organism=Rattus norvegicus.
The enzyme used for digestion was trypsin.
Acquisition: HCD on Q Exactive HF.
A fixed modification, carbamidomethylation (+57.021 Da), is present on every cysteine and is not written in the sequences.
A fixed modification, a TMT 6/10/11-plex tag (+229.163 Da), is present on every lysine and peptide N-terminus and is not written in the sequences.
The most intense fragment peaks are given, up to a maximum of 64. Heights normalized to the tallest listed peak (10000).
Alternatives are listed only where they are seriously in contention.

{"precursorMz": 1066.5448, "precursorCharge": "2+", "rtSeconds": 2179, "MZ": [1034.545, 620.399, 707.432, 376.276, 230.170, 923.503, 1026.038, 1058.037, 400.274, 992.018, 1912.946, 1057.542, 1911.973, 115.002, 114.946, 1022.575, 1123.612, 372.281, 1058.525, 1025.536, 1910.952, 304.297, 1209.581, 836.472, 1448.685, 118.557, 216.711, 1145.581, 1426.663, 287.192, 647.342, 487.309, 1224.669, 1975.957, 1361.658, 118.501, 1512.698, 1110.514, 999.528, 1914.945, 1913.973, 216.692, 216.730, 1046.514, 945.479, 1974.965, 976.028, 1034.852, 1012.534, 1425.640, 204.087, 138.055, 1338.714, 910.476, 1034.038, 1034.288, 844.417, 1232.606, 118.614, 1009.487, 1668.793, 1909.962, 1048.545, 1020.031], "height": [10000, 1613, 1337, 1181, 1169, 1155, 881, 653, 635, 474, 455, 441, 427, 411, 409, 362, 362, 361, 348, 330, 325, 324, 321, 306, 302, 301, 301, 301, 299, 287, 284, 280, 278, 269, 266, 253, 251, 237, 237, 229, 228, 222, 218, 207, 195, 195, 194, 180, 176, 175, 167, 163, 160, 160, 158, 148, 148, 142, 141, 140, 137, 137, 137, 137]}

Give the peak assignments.
376.276 = y1 +K, 620.399 = y3 +PF, 707.432 = y4 +S, 836.472 = y5 +E, 923.503 = y6 +S, 1022.575 = y7 +V, 1123.612 = y8 +T, 1224.669 = y9 +T, 1338.714 = y10 +N, 287.192 = b1 +G, 400.274 = b2 +I, 487.309 = b3 +S, 647.342 = b4 +C, 1110.514 = b8, 1209.581 = b9 +V, 1512.698 = b12 +SES, 844.417 = b6-CH4SO, 1046.514 = b8-CH4SO, 1145.581 = b9-CH4SO, 1361.658 = b11-CH4SO, 1448.685 = b12-CH4SO, 372.281 = a2, 1034.545 = precursor-CH4SO 2+, 1057.542 = precursor-H2O 2+, 1058.037 = precursor-NH3 2+, 230.170 = intact tag

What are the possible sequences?
1) GISCM(ox)NTTVSESPFK: 99%